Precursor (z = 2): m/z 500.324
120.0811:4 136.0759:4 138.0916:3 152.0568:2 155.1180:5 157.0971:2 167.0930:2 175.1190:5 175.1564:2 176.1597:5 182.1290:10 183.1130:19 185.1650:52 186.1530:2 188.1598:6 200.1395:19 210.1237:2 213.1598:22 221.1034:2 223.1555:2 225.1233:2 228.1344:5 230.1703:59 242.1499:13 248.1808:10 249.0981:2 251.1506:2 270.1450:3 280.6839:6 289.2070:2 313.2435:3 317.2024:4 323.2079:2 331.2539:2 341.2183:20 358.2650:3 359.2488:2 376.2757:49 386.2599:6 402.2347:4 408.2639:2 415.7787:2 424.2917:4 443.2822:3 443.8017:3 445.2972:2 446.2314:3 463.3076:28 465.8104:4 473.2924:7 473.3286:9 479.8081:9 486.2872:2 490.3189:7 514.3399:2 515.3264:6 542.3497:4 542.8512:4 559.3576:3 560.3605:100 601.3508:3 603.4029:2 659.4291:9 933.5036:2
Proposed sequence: VIQVPSK[TMT6plex]
How sure: almost certain
Elemental formula: C43[13C]4H83N10[15N]O12 | Intensity explained: 66% | Bonds covered: 5 of 6 | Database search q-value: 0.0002 | Precursor neutral mass: 998.633 Da
Assigned peaks: 560.3605 y3 | 230.1703 intact tag | 185.1650 a2 | 376.2757 y1 | 463.3076 y2 | 213.1598 b2 | 341.2183 b3 | 200.1395 internal QV-CO | 242.1499 internal IQ | 659.4291 y4 | 228.1344 internal QV | 542.3497 y3-H2O | 358.2650 y1-H2O | 323.2079 b3-H2O | 445.2972 y2-H2O | 359.2488 y1-NH3

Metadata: The sample analysed here came from Mus musculus. Mice were colonized from birth with the minimal microbiota Oligo-MM with or without Extibacter muris and fed a low-fat or high-fat diet for eight weeks. Liver proteomes were measured by TMT-labelled untargeted proteomics to assess the effect of E. muris colonization. Experimental condition: material: liver. Digestion of the proteins employed trypsin. The peptides were measured on Q Exactive HF.